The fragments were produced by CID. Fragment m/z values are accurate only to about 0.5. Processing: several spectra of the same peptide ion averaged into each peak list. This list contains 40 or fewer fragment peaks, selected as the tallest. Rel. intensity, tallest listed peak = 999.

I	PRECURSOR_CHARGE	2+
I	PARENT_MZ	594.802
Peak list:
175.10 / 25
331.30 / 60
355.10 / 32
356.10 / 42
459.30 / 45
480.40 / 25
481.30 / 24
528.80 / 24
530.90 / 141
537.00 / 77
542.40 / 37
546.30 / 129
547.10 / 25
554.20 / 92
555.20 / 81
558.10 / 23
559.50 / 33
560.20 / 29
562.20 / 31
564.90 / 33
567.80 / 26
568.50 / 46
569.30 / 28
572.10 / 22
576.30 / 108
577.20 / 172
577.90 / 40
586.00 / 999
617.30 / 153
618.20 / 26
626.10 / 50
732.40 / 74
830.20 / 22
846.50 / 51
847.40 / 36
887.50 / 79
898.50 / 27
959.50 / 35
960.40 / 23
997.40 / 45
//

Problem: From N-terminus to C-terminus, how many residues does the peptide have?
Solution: Length: 11 residues.

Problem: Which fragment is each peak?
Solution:
  175.10 y1
  331.30 y3
  459.30 y4
  480.40 y9^2+
  530.90 y10^2+
  546.30 y5
  554.20 b5-H2O
  586.00 parent-H2O^2+
  617.30 y6
  618.20 y6 isotope
  732.40 y7
  846.50 y8
  887.50 a9
  898.50 b9-NH3
  959.50 y9
  960.40 y9 isotope
  997.40 b10-NH3

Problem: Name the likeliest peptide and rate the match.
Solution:
  QTLNDASQGVR	firm

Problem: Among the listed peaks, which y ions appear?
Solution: y1, y3, y4, y5, y6, y7, y8, y9 and y10.

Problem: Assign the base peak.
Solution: That's parent-H2O^2+ at m/z 586.00, in other words the whole peptide after loss of water.